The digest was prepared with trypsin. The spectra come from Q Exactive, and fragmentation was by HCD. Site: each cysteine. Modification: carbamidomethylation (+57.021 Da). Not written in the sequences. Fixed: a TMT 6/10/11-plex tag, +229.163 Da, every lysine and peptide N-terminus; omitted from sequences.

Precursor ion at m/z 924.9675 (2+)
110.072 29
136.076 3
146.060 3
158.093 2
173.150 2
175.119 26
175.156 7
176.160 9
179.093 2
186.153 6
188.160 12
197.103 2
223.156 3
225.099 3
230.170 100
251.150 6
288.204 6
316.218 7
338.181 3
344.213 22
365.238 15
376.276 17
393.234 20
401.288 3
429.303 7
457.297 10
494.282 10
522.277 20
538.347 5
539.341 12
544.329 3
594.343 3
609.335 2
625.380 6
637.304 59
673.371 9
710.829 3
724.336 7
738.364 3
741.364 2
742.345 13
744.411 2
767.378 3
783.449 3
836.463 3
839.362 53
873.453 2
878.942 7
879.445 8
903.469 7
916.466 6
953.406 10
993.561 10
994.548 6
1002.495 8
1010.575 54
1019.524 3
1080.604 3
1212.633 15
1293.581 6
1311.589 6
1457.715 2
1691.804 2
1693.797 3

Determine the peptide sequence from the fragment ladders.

The precursor at m/z 924.9675 with charge 2+ has a neutral mass of 1847.920 Da.

Beginning at water plus a proton (19.018), read the y ions from the C-terminus:
y1 175.119: +156.101 = R
y2 288.204: +113.085 = L/I
y3 401.288: +113.084 = L/I
y4 538.347: +137.059 = H
y5 625.380: +87.033 = S
y7 783.449: +158.069 = a gap that may be A + S, or G + T (this step gives no order)
y9 1010.575: +227.126 = a gap that may be A + R, or L/I + N, or Q + V (this step gives no order)
y11 1212.633: +202.058 = a gap that may be A + M, or D + S (this step gives no order)
Between the last y ion and the whole peptide (MH+): 636.29 = residues not identified by this step

b series | from N-terminus | start H+ (1.007):
b1 393.234: +392.227 = Y with the terminal +229.16
b2 522.277: +129.043 = E
b3 637.304: +115.027 = D
b4 724.336: +87.032 = S
b5 839.362: +115.026 = tentatively D
b6 953.406: +114.044 = N
b(n) 1311.589: +358.183 = residues not identified by this step

Between the cleavages of b 953.406 and y 783.449, by the precursor mass: 113.08 = L/I

Sequence with mass gaps: YEDS[115.026]NL[158.069]SHLLR. L stands for leucine or isoleucine, which have the same mass.

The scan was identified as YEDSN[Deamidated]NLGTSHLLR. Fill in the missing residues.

115.026 = N[Deamidated] (calculated 115.027)
158.069 = GT (calculated 158.069)
Whole peptide: calculated 1847.922 Da, measured 1847.920.

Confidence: 0.99
Matched peaks:
- 175.119: y1
- 288.204: y2
- 401.288: y3
- 538.347: y4
- 625.380: y5
- 783.449: y7
- 1010.575: y9
- 1212.633: y11
- 393.234: b1
- 522.277: b2
- 637.304: b3
- 724.336: b4
- 839.362: b5
- 953.406: b6
- 1311.589: b10
- 158.093: y1-NH3
- 1293.581: b10-H2O
- 365.238: a1
- 494.282: a2
- 197.103: int SH-CO
- 223.156: int HL-CO
- 225.099: int SH
- 251.150: int HL
- 338.181: int SHL
- 110.072: imm H
- 136.076: imm Y
- 230.170: intact tag